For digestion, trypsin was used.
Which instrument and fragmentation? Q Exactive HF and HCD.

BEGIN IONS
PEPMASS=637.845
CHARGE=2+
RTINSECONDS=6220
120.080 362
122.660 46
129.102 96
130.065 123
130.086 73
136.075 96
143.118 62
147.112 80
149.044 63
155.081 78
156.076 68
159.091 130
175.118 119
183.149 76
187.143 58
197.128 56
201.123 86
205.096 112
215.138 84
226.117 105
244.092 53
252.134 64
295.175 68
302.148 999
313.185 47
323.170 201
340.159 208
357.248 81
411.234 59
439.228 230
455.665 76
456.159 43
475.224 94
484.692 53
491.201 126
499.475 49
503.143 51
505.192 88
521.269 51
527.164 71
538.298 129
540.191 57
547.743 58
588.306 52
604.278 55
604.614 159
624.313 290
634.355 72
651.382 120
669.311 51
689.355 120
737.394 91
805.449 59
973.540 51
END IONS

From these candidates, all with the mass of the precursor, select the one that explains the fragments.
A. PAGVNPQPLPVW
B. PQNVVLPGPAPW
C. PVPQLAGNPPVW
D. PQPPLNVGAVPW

Candidate B. b and y ions matched to peaks: 3 for A, 11 for B, 2 for C and 5 for D.

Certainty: very strong
Fragment assignments:
  302.148 y_2
  624.313 y_6
  439.228 b_4
  340.159 b_3
  323.170 int(PGPA)
  159.091 imm. W
  538.298 b_5
  651.382 b_6
  205.096 y_1
  226.117 b_2
  737.394 y_7
  155.081 int(PG)
  634.355 b_6-NH3
  252.134 int(PGP)
  411.234 a_4
  805.449 b_8
  973.540 b_10
  521.269 b_5-NH3
  313.185 int(NVV)